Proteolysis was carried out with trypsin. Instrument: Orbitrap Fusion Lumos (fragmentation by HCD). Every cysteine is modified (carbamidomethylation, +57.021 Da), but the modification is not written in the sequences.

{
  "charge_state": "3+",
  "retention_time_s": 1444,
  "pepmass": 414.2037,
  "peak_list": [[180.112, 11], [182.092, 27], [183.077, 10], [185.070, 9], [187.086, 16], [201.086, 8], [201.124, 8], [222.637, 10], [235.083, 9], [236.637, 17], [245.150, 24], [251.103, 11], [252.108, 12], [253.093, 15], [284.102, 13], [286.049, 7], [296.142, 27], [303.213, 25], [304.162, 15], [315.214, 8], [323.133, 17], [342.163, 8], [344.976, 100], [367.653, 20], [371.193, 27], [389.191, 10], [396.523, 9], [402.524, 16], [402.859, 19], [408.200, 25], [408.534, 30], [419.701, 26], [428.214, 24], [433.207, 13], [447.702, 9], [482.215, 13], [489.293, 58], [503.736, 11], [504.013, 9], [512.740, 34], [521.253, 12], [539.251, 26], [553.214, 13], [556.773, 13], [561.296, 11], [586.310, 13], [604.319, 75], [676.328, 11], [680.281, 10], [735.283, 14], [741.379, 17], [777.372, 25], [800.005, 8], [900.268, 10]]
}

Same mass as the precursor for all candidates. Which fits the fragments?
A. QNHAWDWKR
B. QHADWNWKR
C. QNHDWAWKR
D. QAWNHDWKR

Answer: D

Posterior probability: 99%
Fragment annotation: 182.092 (b2-H2O); 183.077 (b2-NH3); 236.637 (y3-NH3++); 245.150 (y3++); 252.108 (NH internal); 253.093 (HD internal); 303.213 (y2); 367.653 (b6-H2O++); 371.193 (y5++); 408.200 (precursor-H2O+++); 408.534 (precursor-H2O+++ isotope); 419.701 (y6-NH3++); 428.214 (y6++); 482.215 (b4-H2O); 489.293 (y3); 512.740 (y7-NH3++); 521.253 (y7++); 553.214 (WNHD internal); 556.773 (y8++); 586.310 (y4-H2O); 604.319 (y4); 735.283 (b6-NH3); 741.379 (y5)